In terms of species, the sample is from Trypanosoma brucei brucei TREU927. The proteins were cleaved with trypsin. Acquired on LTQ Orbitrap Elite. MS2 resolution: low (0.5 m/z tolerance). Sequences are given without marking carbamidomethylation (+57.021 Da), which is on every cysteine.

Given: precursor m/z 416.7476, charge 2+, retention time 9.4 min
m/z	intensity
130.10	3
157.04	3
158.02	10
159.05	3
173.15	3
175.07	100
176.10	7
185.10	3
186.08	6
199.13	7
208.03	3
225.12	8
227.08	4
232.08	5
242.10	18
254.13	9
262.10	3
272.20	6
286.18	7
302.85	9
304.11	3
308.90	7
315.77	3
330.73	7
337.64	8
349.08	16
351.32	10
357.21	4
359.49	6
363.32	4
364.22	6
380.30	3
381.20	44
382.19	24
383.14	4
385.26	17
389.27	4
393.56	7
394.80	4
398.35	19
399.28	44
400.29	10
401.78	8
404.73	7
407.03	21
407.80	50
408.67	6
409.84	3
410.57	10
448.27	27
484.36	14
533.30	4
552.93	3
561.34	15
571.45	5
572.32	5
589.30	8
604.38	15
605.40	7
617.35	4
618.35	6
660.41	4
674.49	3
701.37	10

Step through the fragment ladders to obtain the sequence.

Charge 2+ and m/z 416.7476 put the neutral mass of the precursor at 831.481 Da.

y series read C-terminus first; origin at water plus a proton (19.018):
y1 175.07: +156.05 = R
y2 262.10: +87.03 = S
y3 349.08: +86.98 = S
y4 448.27: +99.19 = V
y5 561.34: +113.07 = L/I
y6 674.49: +113.15 = L/I
Gap from the last y ion to MH+: 158.00 = a mass that would fit A + S, or G + T

Starting from a proton (1.007), the b series reads from the N-terminus:
b(n) 272.20: +271.19 = a mass that would fit D + R
b(n) 385.26: +113.06 = L/I
b(n) 484.36: +99.10 = V
b(n) 571.45: +87.09 = S
Delta mass, final b ion to full peptide (MH+ minus water): 243.03 = a mass that would fit D + K/Q, or E + N, or G + W, or R + S

So far the sequence reads [158.00 Da]LLVSSR, with masses in place of the unread parts. L = Leu or Ile.

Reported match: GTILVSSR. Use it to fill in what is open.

GT weighs 158.069, for the gap of 158.00.
Whole peptide: calculated 831.481 Da, measured 831.481.

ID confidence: 99%
Ions assigned: 175.07 = y1, 262.10 = y2, 349.08 = y3, 448.27 = y4, 225.12 = y4^2, 561.34 = y5, 674.49 = y6, 337.64 = y6^2, 272.20 = b3, 385.26 = b4, 484.36 = b5, 571.45 = b6, 158.02 = y1-NH3, 254.13 = b3-H2O, 357.21 = a4, 407.80 = precursor-H2O^2